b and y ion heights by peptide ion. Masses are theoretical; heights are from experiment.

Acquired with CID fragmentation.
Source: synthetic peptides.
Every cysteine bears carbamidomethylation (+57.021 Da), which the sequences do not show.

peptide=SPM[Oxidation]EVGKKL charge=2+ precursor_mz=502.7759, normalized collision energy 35
185.092 4 b(2)
223.160 1 y(4)^2
260.197 24 y(2)
272.694 1 y(5)^2
332.127 2 b(3)
337.216 1 y(6)^2
373.181 1 b(7)^2
388.292 3 y(3)
410.733 44 y(7)^2
437.229 100 b(8)^2
445.313 21 y(4)
459.260 40 y(8)^2
461.170 14 b(4)
544.382 16 y(5)
560.238 21 b(5)
617.260 6 b(6)
673.424 15 y(6)
745.355 23 b(7)
820.460 11 y(7)
873.450 4 b(8)
917.512 1 y(8)

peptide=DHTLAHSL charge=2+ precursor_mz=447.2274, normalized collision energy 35
132.102 1 y(1)
214.119 1 y(4)^2
219.134 29 y(2)
234.116 1 b(4)^2
253.093 100 b(2)
321.184 1 y(6)^2
338.164 43 b(6)^2
354.141 16 b(3)
356.193 13 y(3)
381.680 90 b(7)^2
389.714 46 y(7)^2
427.230 13 y(4)
467.225 5 b(4)
538.262 16 b(5)
540.314 25 y(5)
641.362 84 y(6)
675.321 26 b(6)
762.353 2 b(7)
778.421 1 y(7)

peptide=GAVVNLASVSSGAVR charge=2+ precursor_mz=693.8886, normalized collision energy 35
228.134 3 b(3)
274.187 3 y(2)
327.203 4 b(4)
338.193 1 y(7)^2
345.224 2 y(3)
381.709 1 y(8)^2
402.246 9 y(4)
417.227 1 y(9)^2
441.246 2 b(5)
489.278 18 y(5)
530.791 2 y(11)^2
554.330 18 b(6)
576.310 100 y(6)
580.325 14 y(12)^2
625.367 15 b(7)
629.859 5 y(13)^2
665.378 1 y(14)^2
675.378 46 y(7)
712.399 12 b(8)
762.410 51 y(8)
811.467 43 b(9)
833.448 50 y(9)
898.499 9 b(10)
946.532 11 y(10)
985.531 4 b(11)
1042.553 2 b(12)
1060.575 19 y(11)
1113.590 3 b(13)
1159.643 3 y(12)
1212.658 6 b(14)
1258.711 1 y(13)

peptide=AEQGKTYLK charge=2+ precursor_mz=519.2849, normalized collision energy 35
147.113 2 y(1)
201.087 27 b(2)
260.197 10 y(2)
308.158 1 b(6)^2
329.146 10 b(3)
355.216 6 y(6)^2
386.167 13 b(4)
389.690 5 b(7)^2
419.245 100 y(7)^2
423.260 13 y(3)
446.232 4 b(8)^2
483.766 36 y(8)^2
514.262 10 b(5)
524.308 8 y(4)
615.310 8 b(6)
652.403 15 y(5)
709.424 86 y(6)
778.373 22 b(7)
837.483 51 y(7)
891.457 57 b(8)

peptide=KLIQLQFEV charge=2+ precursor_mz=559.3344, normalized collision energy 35
242.168 5 b(4)^2
242.186 5 b(2)
247.129 14 y(2)
355.270 30 b(3)
394.197 40 y(3)
436.274 8 b(7)^2
483.329 30 b(4)
500.795 100 b(8)^2
522.256 37 y(4)
596.413 45 b(5)
635.340 26 y(5)
724.472 63 b(6)
763.398 26 y(6)
871.540 48 b(7)
876.483 6 y(7)
989.567 1 y(8)
1000.583 31 b(8)

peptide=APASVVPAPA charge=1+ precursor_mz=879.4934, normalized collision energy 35
240.134 1 b(3)
258.145 1 y(3)
327.166 3 b(4)
355.198 22 y(4)
426.235 13 b(5)
454.266 27 y(5)
525.303 100 b(6)
553.334 1 y(6)
622.356 5 b(7)
640.366 1 y(7)
693.393 65 b(8)
711.404 1 y(8)
790.446 4 b(9)
808.456 1 y(9)

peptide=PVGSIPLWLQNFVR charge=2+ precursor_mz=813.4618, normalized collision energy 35
254.150 3 b(3)
274.187 1 y(2)
341.182 4 b(4)
421.256 1 y(3)
454.266 9 b(5)
535.299 3 y(4)
538.306 1 y(8)^2
551.319 1 b(6)
586.832 3 y(9)^2
643.374 2 y(10)^2
663.357 5 y(5)
664.403 2 b(7)
715.401 2 y(12)^2
764.935 1 y(13)^2
776.441 8 y(6)
850.482 2 b(8)
962.521 7 y(7)
963.566 4 b(9)
1075.605 2 y(8)
1091.625 1 b(10)
1172.657 100 y(9)
1205.668 1 b(11)
1285.742 3 y(10)
1352.736 1 b(12)
1372.774 1 y(11)
1429.795 4 y(12)
1451.805 1 b(13)
1528.863 1 y(13)

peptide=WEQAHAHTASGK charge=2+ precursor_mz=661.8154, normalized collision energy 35
291.166 19 y(3)
316.129 21 b(2)
362.164 17 b(6)^2
362.203 17 y(4)
404.707 4 y(8)^2
440.225 3 y(9)^2
444.188 22 b(3)
463.251 38 y(5)
504.254 70 y(10)^2
515.225 23 b(4)
560.252 13 b(10)^2
568.776 13 y(11)^2
588.763 29 b(11)^2
600.310 67 y(6)
671.347 31 y(7)
723.321 41 b(6)
808.406 100 y(8)
860.380 36 b(7)
879.443 43 y(9)
961.427 19 b(8)
1007.502 42 y(10)
1032.465 15 b(9)
1119.497 10 b(10)
1176.518 5 b(11)

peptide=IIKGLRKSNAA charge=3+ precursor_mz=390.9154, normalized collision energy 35
161.092 1 y(2)
227.175 6 b(2)
323.685 1 y(6)^2
341.242 3 b(6)^2
355.270 15 b(3)
362.167 2 y(4)
380.227 12 y(7)^2
408.738 12 y(8)^2
448.806 1 b(8)^2
472.785 100 y(9)^2
490.262 1 y(5)
505.827 4 b(9)^2
525.376 1 b(5)
529.327 25 y(10)^2
541.346 5 b(10)^2
646.363 1 y(6)
681.477 1 b(6)
816.469 1 y(8)

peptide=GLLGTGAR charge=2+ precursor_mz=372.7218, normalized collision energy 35
171.113 38 b(2)
175.119 3 y(1)
202.616 1 y(4)^2
231.127 1 y(5)^2
246.156 2 y(2)
284.197 49 b(3)
287.669 47 y(6)^2
303.178 22 y(3)
341.218 13 b(4)
344.211 9 y(7)^2
404.225 20 y(4)
442.266 14 b(5)
461.247 100 y(5)
499.287 4 b(6)
570.325 1 b(7)
574.331 72 y(6)
687.415 1 y(7)

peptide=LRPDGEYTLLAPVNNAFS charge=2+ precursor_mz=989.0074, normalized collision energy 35
367.245 1 b(3)
438.198 1 y(4)
482.272 2 b(4)
523.269 1 b(9)^2
539.294 1 b(5)
552.241 1 y(5)
579.811 1 b(10)^2
615.330 1 b(11)^2
651.310 1 y(6)
663.856 1 b(12)^2
668.336 2 b(6)
713.390 1 b(13)^2
748.362 59 y(7)
770.412 2 b(14)^2
819.400 33 y(8)
827.433 5 b(15)^2
831.400 4 b(7)
862.952 11 b(16)^2
932.447 12 b(8)
932.465 12 y(17)^2
932.484 12 y(9)
936.486 22 b(17)^2
1045.531 15 b(9)
1045.568 15 y(10)
1146.615 2 y(11)
1158.615 44 b(10)
1229.652 100 b(11)
1309.679 1 y(12)
1326.705 1 b(12)
1425.774 6 b(13)
1438.721 1 y(13)
1495.743 1 y(14)
1539.817 2 b(14)
1653.859 1 b(15)
1707.822 5 y(16)
1724.897 1 b(16)

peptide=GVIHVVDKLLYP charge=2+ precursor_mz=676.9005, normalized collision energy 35
270.181 1 b(3)
279.134 7 y(2)
303.192 1 b(6)^2
374.716 1 y(6)^2
392.218 1 y(3)
407.240 1 b(4)
424.753 1 b(8)^2
481.295 2 b(9)^2
505.302 1 y(4)
506.309 5 b(5)
537.837 8 b(10)^2
542.313 3 y(9)^2
598.856 1 y(10)^2
605.377 18 b(6)
619.369 100 b(11)^2
633.397 6 y(5)
648.390 10 y(11)^2
720.404 6 b(7)
748.424 1 y(6)
847.492 2 y(7)
848.499 1 b(8)
946.561 1 y(8)
961.583 2 b(9)
1074.667 15 b(10)
1083.620 1 y(9)
1237.730 6 b(11)

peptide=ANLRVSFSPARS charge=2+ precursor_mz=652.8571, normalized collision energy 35
186.087 3 b(2)
262.151 2 y(2)
299.171 5 b(3)
321.190 1 b(6)^2
333.188 2 y(3)
376.190 1 y(7)^2
430.241 21 y(4)
438.240 9 b(8)^2
455.272 22 b(4)
486.767 5 b(9)^2
503.775 7 y(9)^2
517.273 28 y(5)
522.285 4 b(10)^2
554.341 9 b(5)
560.317 21 y(10)^2
600.336 100 b(11)^2
617.339 7 y(11)^2
641.373 5 b(6)
664.341 20 y(6)
751.373 65 y(7)
788.441 22 b(7)
850.442 65 y(8)
875.473 61 b(8)
972.526 2 b(9)
1006.543 1 y(9)
1043.563 25 b(10)
1119.627 1 y(10)
1199.664 1 b(11)

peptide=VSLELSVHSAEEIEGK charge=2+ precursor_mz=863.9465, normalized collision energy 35
300.192 1 b(3)
333.177 8 y(3)
429.234 6 b(4)
446.261 8 y(4)
500.241 3 y(9)^2
512.277 3 b(10)^2
542.318 4 b(5)
575.304 14 y(5)
593.291 5 y(11)^2
629.350 3 b(6)
641.320 5 b(12)^2
649.833 12 y(12)^2
704.346 10 y(6)
714.354 8 y(13)^2
728.419 2 b(7)
770.896 23 y(14)^2
775.383 20 y(7)
790.894 1 b(15)^2
814.412 12 y(15)^2
952.510 14 b(9)
999.474 100 y(9)
1023.547 7 b(10)
1098.543 29 y(10)
1152.589 16 b(11)
1185.575 63 y(11)
1281.632 26 b(12)
1298.659 28 y(12)
1394.716 24 b(13)
1523.759 29 b(14)
1580.780 4 b(15)